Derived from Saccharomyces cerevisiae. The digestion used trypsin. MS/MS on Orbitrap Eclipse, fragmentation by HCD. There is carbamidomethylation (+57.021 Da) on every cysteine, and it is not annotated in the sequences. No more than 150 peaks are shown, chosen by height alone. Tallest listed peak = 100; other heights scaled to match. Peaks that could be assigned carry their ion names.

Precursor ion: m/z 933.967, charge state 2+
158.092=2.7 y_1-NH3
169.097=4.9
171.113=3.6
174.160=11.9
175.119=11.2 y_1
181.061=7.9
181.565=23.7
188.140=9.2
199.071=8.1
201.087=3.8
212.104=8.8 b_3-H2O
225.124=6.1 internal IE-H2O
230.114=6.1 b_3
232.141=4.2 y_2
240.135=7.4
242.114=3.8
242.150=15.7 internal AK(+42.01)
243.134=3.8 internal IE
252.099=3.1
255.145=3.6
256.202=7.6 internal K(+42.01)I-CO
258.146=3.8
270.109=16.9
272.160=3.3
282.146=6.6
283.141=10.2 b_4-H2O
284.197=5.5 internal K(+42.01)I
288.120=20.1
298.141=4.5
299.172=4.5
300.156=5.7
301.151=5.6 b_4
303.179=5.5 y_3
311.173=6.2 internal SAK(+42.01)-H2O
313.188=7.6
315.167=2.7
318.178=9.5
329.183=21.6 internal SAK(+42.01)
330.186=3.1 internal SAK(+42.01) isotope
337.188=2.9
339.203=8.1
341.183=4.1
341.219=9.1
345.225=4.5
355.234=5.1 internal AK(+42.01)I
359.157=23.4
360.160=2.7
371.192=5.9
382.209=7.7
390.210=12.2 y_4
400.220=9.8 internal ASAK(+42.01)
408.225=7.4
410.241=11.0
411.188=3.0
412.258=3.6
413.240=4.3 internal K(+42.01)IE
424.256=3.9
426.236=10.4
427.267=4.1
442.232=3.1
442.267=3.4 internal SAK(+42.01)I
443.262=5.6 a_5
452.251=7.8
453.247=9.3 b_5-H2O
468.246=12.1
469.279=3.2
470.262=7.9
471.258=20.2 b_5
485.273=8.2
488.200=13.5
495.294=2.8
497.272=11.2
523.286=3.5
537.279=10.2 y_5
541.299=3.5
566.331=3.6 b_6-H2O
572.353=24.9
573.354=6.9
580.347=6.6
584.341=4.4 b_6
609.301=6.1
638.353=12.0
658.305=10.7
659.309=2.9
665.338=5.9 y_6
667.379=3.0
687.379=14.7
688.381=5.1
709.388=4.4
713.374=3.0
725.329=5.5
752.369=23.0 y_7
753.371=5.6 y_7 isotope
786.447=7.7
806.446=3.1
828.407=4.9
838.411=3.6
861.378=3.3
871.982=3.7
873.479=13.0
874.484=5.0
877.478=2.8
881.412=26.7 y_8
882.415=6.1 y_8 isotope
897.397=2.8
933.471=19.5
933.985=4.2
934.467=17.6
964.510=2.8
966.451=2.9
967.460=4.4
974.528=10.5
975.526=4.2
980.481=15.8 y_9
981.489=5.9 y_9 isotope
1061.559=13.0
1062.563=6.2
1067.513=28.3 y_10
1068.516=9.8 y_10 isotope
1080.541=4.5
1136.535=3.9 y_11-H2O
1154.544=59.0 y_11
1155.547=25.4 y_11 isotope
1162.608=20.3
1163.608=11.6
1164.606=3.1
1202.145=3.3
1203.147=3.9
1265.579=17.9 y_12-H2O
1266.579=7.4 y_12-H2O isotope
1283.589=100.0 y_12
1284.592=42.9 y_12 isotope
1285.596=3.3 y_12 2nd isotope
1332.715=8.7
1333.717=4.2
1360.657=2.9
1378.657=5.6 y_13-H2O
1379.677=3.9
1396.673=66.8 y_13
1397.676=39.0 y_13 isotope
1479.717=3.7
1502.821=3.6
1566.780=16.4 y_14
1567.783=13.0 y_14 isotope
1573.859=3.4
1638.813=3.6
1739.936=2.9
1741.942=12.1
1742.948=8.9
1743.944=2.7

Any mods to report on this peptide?
Yes. On the peptide: acetylation on K5.

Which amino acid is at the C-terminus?
Arginine (R)

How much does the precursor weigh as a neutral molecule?
A neutral mass of 1865.919 Da follows from (m/z − 1.00728) × 2.

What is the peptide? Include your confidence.
AASAK(+42.01)IESSVESQFSAGR
Chance of being right: 0.99

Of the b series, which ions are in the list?
b3, b4, b5 and b6.

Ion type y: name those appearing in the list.
y1, y2, y3, y4, y5, y6, y7, y8, y9, y10, y11, y12, y13 and y14.

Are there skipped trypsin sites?
None were missed.